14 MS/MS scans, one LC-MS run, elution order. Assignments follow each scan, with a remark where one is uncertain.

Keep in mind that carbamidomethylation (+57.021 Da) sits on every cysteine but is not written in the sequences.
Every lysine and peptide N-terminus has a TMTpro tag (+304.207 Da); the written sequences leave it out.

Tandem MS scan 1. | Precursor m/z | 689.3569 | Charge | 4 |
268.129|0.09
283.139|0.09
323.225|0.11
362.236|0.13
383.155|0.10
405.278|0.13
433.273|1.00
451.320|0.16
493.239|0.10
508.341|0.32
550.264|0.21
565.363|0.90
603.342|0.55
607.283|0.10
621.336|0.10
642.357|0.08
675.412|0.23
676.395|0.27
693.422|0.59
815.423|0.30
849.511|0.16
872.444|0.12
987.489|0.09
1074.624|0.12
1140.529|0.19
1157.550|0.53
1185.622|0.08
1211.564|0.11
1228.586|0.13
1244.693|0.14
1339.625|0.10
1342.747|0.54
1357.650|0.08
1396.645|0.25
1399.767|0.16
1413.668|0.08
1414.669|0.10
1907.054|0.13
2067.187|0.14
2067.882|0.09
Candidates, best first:
  GAP(ox)GPDGNNGAQGPP(ox)GPQGVQGGK: 70%
Marked peaks: 433.273 b2; 565.363 y3; 693.422 y4; 603.342 b4; 1157.550 b10; 508.341 y2; 815.423 b6; 676.395 y4-NH3; 1396.645 b13-NH3; 675.412 y4-H2O; 550.264 int. PP(ox)GPQG; 1140.529 b10-NH3; 849.511 y6; 451.320 y1; 1244.693 y10; 1228.586 b11; 362.236 b1; 405.278 a2; 872.444 b7; 1074.624 y8; 1211.564 b11-NH3; 1414.669 b13 iso1; 493.239 int. PP(ox)GPQ; 383.155 int. P(ox)GPD; 1339.625 b12-NH3; 283.139 int. QGP; 268.129 int. P(ox)GP; 1413.668 b13

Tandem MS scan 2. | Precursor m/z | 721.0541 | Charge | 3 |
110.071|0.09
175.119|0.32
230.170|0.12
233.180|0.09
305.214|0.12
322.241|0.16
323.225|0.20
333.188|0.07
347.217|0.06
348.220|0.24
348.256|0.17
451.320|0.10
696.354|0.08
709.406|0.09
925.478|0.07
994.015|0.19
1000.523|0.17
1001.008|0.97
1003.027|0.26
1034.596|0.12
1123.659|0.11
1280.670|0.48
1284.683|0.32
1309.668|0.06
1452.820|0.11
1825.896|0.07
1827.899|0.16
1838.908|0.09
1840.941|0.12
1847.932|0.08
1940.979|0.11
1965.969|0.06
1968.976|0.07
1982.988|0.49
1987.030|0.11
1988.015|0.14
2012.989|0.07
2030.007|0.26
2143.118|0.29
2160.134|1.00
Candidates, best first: unknown

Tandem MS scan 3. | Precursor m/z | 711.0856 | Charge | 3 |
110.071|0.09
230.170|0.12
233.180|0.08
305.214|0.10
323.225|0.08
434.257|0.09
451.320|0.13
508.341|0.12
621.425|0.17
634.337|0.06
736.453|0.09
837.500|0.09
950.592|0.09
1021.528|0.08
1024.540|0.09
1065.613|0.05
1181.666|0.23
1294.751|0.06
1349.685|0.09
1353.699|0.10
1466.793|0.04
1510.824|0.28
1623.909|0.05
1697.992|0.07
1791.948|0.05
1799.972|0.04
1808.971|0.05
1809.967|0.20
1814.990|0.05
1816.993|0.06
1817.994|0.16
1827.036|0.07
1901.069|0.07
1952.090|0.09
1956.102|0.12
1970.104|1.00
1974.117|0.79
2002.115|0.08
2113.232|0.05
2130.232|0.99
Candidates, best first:
  EAEKN(deam)LTDLGK: 99%
Marked peaks: 1510.824 b8; 1181.666 b5; 621.425 y3; 451.320 y1; 508.341 y2; 305.214 cleaved tag; 434.257 b1; 837.500 y5; 736.453 y4; 950.592 y6; 1697.992 y10; 1294.751 b6; 634.337 b3; 1623.909 b9; 1065.613 y7

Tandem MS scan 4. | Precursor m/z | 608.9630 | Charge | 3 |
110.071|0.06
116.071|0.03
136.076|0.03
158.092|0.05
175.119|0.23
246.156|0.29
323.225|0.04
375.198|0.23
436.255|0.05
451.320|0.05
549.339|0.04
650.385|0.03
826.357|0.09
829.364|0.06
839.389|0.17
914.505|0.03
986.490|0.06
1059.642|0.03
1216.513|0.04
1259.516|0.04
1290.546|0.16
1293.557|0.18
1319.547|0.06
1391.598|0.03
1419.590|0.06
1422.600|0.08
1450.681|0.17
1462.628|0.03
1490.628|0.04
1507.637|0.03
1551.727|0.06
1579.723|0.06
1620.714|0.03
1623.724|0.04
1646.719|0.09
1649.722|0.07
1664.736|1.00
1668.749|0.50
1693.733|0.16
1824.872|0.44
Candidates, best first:
  MLTAQDVSYDEAR, carrying a sodium ion in place of a proton (+21.982 Da) at an undetermined site: 90%
Marked peaks: 1824.872 precursor; 246.156 y2; 175.119 y1; 375.198 y3; 1450.681 b10; 839.389 y7; 986.490 b6; 1579.723 b11; 1551.727 a11; 436.255 b1; 158.092 y1-NH3; 1259.516 y11-NH3; 549.339 b2; 136.076 immonium Y; 650.385 b3

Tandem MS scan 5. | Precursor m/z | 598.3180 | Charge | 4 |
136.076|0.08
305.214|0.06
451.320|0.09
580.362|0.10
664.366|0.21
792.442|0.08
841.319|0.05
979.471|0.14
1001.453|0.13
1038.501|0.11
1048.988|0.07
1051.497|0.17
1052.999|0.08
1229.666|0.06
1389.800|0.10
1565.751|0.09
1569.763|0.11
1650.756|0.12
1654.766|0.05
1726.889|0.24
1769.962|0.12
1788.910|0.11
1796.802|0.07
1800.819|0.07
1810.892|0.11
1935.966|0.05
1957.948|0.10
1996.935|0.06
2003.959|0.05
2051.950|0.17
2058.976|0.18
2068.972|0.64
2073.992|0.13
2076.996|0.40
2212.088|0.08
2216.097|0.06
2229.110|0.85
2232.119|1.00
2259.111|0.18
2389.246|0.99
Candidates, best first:
  MLDAEDIVGTARPDEK and a sodium ion in place of a proton (+21.982 Da), position not fixed by the fragments: 40%
Marked peaks: 1726.889 y13; 664.366 b3; 1001.453 b6; 1810.892 b14; 580.362 y2; 1389.800 y10; 451.320 y1; 792.442 y4; 305.214 cleaved tag

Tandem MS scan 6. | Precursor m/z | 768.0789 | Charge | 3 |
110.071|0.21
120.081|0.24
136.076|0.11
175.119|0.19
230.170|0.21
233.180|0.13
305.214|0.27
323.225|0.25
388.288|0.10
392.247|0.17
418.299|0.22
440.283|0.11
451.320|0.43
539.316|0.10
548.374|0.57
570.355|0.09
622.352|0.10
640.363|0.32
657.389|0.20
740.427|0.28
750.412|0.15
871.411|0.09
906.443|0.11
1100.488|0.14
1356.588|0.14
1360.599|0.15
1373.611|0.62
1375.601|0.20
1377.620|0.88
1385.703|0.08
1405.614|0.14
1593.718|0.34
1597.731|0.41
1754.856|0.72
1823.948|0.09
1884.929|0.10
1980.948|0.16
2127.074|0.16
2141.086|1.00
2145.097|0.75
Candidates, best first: unknown

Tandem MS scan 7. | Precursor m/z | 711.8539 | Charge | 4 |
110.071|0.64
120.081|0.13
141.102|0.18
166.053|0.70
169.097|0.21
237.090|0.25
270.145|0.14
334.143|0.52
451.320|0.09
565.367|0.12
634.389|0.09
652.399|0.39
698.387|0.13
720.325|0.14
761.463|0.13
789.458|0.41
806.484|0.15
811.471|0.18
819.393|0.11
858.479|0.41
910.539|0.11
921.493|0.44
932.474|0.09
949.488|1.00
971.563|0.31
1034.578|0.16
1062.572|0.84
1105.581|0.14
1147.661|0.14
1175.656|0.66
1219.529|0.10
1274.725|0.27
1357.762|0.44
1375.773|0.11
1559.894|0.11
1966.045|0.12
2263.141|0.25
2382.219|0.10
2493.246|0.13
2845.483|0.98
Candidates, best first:
  FLSHCLLVTLACHHPGDFTPAM(ox): 99%
Marked peaks: 949.488 b5; 1062.572 b6; 166.053 y1; 1175.656 b7; 110.071 immonium H; 334.143 y3; 1357.762 b9-H2O; 921.493 a5; 789.458 b4; 652.399 b3; 1274.725 b8; 2263.141 b17; 237.090 y2; 169.097 int. PA; 141.102 int. PA-CO; 1034.578 a6; 270.145 y3-CH4SO; 1147.661 a7; 2493.246 b19-H2O; 761.463 a4; 120.081 immonium F; 565.367 b2; 1559.894 b11; 1375.773 b9; 634.389 b3-H2O

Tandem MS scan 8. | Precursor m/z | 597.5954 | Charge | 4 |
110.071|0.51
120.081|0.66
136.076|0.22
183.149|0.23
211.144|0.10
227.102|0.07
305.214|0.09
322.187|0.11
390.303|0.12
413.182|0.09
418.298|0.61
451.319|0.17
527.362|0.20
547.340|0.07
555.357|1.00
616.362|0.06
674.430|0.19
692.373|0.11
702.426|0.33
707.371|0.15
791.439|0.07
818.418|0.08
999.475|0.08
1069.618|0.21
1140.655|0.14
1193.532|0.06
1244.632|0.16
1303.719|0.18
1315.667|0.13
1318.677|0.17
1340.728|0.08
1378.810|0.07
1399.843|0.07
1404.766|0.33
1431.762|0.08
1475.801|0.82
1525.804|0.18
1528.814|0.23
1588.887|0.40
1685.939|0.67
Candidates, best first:
  IHFPLATYAPVISAEK, carrying a sodium ion in place of a proton (+21.982 Da) at an undetermined site: 90%
Marked peaks: 555.357 b2; 1475.801 y11; 1685.939 y13; 120.081 immonium F; 418.298 b1; 110.071 immonium H; 1588.887 y12; 702.426 b3; 1404.766 y10; 183.149 int. PL-CO; 136.076 immonium Y; 1069.618 y7; 527.362 a2; 674.430 a3; 1303.719 y9; 451.319 y1; 1140.655 y8; 390.303 a1; 211.144 int. PL; 305.214 cleaved tag

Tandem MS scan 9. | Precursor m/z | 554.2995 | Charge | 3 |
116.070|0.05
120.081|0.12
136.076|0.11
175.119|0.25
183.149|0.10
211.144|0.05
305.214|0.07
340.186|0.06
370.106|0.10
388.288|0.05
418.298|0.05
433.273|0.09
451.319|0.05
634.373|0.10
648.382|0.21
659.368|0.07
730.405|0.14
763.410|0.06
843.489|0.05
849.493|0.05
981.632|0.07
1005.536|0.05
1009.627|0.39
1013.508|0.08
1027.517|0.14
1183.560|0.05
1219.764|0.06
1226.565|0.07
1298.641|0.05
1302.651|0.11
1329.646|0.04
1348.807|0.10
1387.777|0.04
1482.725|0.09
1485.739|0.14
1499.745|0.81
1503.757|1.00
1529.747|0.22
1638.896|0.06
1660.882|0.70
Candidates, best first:
  ISEIEDAAFLAR + a sodium ion in place of a proton (+21.982 Da) (site open): 90%
Marked peaks: 1660.882 precursor; 175.119 y1; 648.382 y6; 1027.517 y9; 120.081 immonium F; 1302.651 b9; 634.373 b3; 1013.508 b6; 305.214 cleaved tag; 1226.565 y11-NH3; 763.410 y7; 418.298 b1

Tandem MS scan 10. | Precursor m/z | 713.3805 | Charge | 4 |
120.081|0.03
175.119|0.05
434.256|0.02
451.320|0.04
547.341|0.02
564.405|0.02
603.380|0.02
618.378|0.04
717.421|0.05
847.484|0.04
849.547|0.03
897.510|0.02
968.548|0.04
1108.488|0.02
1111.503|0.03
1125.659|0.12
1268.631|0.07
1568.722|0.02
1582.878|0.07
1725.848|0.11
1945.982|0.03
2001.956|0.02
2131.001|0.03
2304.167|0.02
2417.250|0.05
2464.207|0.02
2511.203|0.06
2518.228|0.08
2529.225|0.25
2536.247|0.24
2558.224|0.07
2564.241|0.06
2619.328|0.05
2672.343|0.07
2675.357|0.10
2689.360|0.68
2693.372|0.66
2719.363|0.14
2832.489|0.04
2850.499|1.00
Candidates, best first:
  ELALSSPEDLTQDFEELKR and a sodium ion in place of a proton (+21.982 Da), position not fixed by the fragments: 90%
Marked peaks: 2850.499 precursor; 1125.659 y6; 1725.848 b13; 1268.631 b9; 1582.878 y10; 175.119 y1; 2417.250 y18; 618.378 b3; 1945.982 y13; 849.547 y4; 120.081 immonium F; 2131.001 b16; 2001.956 b15; 2304.167 y17; 434.256 b1; 547.341 b2

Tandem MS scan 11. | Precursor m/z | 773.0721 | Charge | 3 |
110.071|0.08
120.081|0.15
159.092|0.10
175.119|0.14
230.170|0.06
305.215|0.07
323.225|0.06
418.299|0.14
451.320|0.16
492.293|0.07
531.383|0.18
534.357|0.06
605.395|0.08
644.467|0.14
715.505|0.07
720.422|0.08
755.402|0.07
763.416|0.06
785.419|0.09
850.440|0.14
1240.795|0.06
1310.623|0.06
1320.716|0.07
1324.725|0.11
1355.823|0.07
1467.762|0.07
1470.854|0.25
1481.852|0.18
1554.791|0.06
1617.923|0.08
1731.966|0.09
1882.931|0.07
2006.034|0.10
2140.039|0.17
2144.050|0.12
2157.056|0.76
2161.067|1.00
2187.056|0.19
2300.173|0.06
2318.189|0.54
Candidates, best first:
  LSEEVLALNGDQTEGIFR with a sodium ion in place of a proton (+21.982 Da) (unlocalised): 40%
Marked peaks: 120.081 immonium F; 850.440 y7; 418.299 b1; 175.119 y1; 305.215 cleaved tag; 492.293 y4; 1882.931 b15; 1467.762 b11; 763.416 b4; 1554.791 y14

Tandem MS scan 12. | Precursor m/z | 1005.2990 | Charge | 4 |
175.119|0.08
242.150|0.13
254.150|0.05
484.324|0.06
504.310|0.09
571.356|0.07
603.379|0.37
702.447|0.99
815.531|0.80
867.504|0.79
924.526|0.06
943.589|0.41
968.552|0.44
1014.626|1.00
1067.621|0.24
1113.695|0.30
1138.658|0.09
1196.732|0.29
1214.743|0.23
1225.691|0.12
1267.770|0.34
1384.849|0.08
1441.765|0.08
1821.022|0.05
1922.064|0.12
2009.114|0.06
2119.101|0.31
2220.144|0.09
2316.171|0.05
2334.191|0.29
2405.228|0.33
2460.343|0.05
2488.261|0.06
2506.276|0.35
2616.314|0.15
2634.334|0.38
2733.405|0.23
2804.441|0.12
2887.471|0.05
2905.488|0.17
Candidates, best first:
  AQVVLQAVTAVQTANTPLSGTTVSESAVTPAQSPVLR with a sodium ion in place of a proton (+21.982 Da) (unlocalised): 90%
Marked peaks: 1014.626 b7; 702.447 b4; 815.531 b5; 867.504 y8; 968.552 y9; 943.589 b6; 2634.334 y26; 603.379 b3; 2506.276 y25; 1267.770 b10-H2O; 2405.228 y24; 2119.101 y21; 1113.695 b8; 1196.732 b9-H2O; 2334.191 y23; 1067.621 y10; 1214.743 b9; 2733.405 y27; 2905.488 y29; 2616.314 y26-H2O; 242.150 int. LQ; 1225.691 y12; 2804.441 y28; 2220.144 y22; 1138.658 y11; 504.310 b2; 1384.849 b11; 175.119 y1; 571.356 y5; 2488.261 y25-H2O; 484.324 y4; 2316.171 y23-H2O; 2887.471 y29-H2O

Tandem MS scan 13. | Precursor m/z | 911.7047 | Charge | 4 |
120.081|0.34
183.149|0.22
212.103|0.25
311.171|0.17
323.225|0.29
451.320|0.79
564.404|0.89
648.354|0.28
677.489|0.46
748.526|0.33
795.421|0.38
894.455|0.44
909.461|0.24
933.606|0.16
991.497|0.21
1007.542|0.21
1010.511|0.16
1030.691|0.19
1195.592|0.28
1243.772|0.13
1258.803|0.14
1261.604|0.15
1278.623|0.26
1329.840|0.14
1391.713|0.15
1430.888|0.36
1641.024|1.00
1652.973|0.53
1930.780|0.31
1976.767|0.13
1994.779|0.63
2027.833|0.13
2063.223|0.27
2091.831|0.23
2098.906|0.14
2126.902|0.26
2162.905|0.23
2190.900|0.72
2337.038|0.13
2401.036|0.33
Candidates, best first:
  TMLEDLGM(ox)DDEGDDDPVPLPNVNAAILK with a sodium ion in place of a proton (+21.982 Da) (unlocalised): 30%
Marked peaks: 564.404 y2; 451.320 y1; 2190.900 b17; 1994.779 b15; 677.489 y3; 894.455 b5; 748.526 y4; 2401.036 b19; 1930.780 b15-CH4SO; 2126.902 b17-CH4SO; 212.103 int. PN; 2091.831 b16; 2162.905 a17; 1007.542 b6; 311.171 int. PNV; 933.606 y6; 1976.767 b15-H2O; 2027.833 b16-CH4SO; 1243.772 y9; 2337.038 b19-CH4SO

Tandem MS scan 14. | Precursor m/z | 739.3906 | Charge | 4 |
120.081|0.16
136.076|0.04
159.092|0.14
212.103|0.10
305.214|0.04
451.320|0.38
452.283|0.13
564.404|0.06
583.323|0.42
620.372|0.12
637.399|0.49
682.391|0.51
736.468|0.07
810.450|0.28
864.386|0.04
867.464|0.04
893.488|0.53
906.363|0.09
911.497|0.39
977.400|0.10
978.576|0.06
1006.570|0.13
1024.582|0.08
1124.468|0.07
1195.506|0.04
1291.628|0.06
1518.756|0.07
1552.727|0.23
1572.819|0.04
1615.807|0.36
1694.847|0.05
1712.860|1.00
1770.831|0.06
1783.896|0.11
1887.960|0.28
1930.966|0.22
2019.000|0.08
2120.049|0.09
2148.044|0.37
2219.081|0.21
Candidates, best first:
  FMVQTIFAPPNISDMEAVWK with a sodium ion in place of a proton (+21.982 Da); the site is not settled: 90%
Marked peaks: 1712.860 y12; 893.488 b5-H2O; 682.391 b3; 637.399 y2; 583.323 b2; 911.497 b5; 451.320 y1; 2148.044 b16; 1615.807 y11; 1887.960 b14; 810.450 b4; 1930.966 y14; 2219.081 b17; 120.081 immonium F; 159.092 immonium W; 452.283 b1; 1006.570 b6-H2O; 620.372 y2-NH3; 1783.896 y13; 212.103 int. PN; 2120.049 a16; 2019.000 b15; 1024.582 b6; 736.468 y3; 1518.756 y10; 1291.628 y8; 1694.847 y12-H2O; 305.214 cleaved tag

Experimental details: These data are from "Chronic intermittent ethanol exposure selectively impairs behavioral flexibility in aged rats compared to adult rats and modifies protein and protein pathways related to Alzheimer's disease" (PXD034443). organism=Rattus norvegicus. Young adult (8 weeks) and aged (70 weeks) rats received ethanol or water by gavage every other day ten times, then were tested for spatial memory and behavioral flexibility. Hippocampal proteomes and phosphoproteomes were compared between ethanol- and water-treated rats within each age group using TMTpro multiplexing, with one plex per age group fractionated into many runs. Conditions of this sample: material: hippocampus; time: aged (70 weeks old at start); tmt mix: ethanol gavage and water gavage rats; fraction: 20. Proteolysis: trypsin. The measurements were made on Q Exactive HF.